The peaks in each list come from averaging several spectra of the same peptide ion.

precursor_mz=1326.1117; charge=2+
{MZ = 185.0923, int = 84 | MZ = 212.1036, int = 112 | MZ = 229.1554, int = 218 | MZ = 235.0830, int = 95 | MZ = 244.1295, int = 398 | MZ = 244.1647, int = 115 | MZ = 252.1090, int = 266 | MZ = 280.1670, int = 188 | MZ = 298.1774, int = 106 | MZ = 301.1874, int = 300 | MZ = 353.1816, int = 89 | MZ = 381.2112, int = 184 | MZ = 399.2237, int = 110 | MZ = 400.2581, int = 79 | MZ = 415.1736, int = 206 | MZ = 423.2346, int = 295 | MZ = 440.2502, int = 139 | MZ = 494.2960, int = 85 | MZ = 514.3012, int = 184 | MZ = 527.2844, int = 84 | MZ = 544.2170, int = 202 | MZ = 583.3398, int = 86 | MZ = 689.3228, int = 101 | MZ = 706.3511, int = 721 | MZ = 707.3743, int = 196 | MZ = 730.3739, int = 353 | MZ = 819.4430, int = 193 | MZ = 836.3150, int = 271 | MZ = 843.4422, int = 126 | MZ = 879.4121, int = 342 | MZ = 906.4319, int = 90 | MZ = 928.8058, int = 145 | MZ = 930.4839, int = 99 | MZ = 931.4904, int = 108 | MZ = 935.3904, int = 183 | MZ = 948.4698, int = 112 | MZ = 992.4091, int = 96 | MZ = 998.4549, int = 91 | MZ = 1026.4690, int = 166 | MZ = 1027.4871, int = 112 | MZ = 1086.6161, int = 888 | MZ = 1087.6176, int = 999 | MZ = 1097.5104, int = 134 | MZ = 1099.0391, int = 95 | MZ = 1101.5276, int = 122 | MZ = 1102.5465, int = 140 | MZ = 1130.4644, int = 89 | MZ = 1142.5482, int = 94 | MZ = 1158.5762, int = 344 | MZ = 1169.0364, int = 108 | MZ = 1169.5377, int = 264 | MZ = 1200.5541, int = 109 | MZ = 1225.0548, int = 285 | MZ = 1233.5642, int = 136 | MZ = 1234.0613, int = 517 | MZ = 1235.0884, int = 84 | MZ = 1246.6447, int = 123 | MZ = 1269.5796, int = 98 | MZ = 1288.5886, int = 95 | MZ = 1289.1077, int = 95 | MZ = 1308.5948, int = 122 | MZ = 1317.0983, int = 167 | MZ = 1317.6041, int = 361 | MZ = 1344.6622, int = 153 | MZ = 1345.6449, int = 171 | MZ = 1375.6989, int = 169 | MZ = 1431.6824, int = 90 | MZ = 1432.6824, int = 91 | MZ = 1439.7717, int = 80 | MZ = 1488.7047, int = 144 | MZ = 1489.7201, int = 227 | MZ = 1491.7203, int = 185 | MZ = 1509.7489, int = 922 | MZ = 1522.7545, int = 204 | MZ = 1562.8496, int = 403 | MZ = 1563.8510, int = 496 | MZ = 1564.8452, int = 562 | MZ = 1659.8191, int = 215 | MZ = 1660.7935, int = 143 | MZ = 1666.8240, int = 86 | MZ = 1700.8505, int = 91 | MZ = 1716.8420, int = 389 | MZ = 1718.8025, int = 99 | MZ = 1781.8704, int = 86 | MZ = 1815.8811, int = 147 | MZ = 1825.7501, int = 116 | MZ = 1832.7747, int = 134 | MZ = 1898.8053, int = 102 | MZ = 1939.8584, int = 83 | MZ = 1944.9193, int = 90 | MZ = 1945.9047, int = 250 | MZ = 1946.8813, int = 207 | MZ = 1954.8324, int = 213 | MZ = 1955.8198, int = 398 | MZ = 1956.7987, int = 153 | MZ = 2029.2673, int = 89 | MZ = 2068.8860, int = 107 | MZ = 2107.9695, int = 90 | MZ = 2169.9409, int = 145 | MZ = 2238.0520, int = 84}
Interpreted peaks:
mz,ion
235.0830,b2-NH3
252.1090,b2
415.1736,b3
423.2346,y3
544.2170,b4
689.3228,y6-NH3
706.3511,y6
819.4430,y7
836.3150,b6
930.4839,y8-H2O
931.4904,y8-H2O isotope
935.3904,b7
948.4698,y8
992.4091,b8
1200.5541,y20++
1246.6447,y11
1317.0983,parent-H2O++
1317.6041,parent-NH3++
1375.6989,y12
1522.7545,y13
1659.8191,y14
1716.8420,y15
1815.8811,y16
1832.7747,b15
1944.9193,y17
1945.9047,b16
1946.8813,b16 isotope
2107.9695,y18
Match: NHYEYEVGHFENALEIPADTFR [confident]
Modifications: none | Formula: C120H167N31O38 | Calculated mass: 2650.2088 Da | Share of listed intensity explained: 28%

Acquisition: Organism(s): Escherichia coli. Fragmentation by HCD.